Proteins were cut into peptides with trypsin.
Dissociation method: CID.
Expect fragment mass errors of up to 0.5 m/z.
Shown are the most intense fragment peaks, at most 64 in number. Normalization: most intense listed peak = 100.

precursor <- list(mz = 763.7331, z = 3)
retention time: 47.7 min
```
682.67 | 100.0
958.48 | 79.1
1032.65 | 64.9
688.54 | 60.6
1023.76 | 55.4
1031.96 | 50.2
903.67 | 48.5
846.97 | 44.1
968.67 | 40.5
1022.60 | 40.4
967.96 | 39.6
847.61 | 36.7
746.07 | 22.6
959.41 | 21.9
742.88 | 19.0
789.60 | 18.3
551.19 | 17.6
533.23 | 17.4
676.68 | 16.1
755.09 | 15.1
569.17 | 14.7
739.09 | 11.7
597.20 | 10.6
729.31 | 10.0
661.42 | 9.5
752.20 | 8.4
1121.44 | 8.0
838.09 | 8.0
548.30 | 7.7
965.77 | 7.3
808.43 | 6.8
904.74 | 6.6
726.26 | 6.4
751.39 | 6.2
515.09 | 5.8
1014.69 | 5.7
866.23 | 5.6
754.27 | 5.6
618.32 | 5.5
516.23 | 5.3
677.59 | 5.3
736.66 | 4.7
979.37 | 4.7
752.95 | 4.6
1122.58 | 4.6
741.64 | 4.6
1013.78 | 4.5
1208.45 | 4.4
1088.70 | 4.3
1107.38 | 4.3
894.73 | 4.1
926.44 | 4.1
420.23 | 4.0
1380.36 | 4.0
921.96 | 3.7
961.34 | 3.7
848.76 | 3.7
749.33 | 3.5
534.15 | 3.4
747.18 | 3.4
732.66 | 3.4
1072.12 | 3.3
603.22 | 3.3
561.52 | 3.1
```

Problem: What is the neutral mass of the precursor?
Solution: 2288.177 Da, where the mass equals 3 times (m/z − 1.00728).

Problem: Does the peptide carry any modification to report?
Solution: Yes, it is modified: oxidation on M17.

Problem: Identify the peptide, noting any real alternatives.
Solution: LLQELDTLQQQLDSQNM[Oxidation]KK (99%)

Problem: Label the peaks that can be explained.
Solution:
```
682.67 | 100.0 [y11 2+]
958.48 | 79.1 [?]
1032.65 | 64.9 [?]
688.54 | 60.6 [y17 3+]
1023.76 | 55.4 [?]
1031.96 | 50.2 [y17 2+]
903.67 | 48.5 [y15 2+]
846.97 | 44.1 [y14 2+]
968.67 | 40.5 [?]
1022.60 | 40.4 [?]
967.96 | 39.6 [y16 2+]
847.61 | 36.7 [?]
746.07 | 22.6 [?]
959.41 | 21.9 [?]
742.88 | 19.0 [?]
789.60 | 18.3 [y13 2+]
551.19 | 17.6 [?]
533.23 | 17.4 [?]
676.68 | 16.1 [?]
755.09 | 15.1 [?]
569.17 | 14.7 [?]
739.09 | 11.7 [y12 2+]
597.20 | 10.6 [?]
729.31 | 10.0 [?]
661.42 | 9.5 [?]
752.20 | 8.4 [?]
1121.44 | 8.0 [?]
838.09 | 8.0 [?]
548.30 | 7.7 [?]
965.77 | 7.3 [?]
808.43 | 6.8 [?]
904.74 | 6.6 [?]
726.26 | 6.4 [?]
751.39 | 6.2 [y6]
515.09 | 5.8 [?]
1014.69 | 5.7 [?]
866.23 | 5.6 [?]
754.27 | 5.6 [?]
618.32 | 5.5 [y10 2+]
516.23 | 5.3 [?]
677.59 | 5.3 [?]
736.66 | 4.7 [?]
979.37 | 4.7 [y8]
752.95 | 4.6 [?]
1122.58 | 4.6 [?]
741.64 | 4.6 [?]
1013.78 | 4.5 [?]
1208.45 | 4.4 [?]
1088.70 | 4.3 [y18 2+]
1107.38 | 4.3 [?]
894.73 | 4.1 [?]
926.44 | 4.1 [b8]
420.23 | 4.0 [?]
1380.36 | 4.0 [?]
921.96 | 3.7 [?]
961.34 | 3.7 [?]
848.76 | 3.7 [?]
749.33 | 3.5 [?]
534.15 | 3.4 [?]
747.18 | 3.4 [?]
732.66 | 3.4 [?]
1072.12 | 3.3 [b18 2+]
603.22 | 3.3 [?]
561.52 | 3.1 [?]
```

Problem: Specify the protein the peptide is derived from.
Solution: Intraflagellar transport protein 74 homolog (IFT74, Q96LB3), residues 240 to 258.

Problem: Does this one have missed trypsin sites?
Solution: Missed cleavage count: 1; located after K18.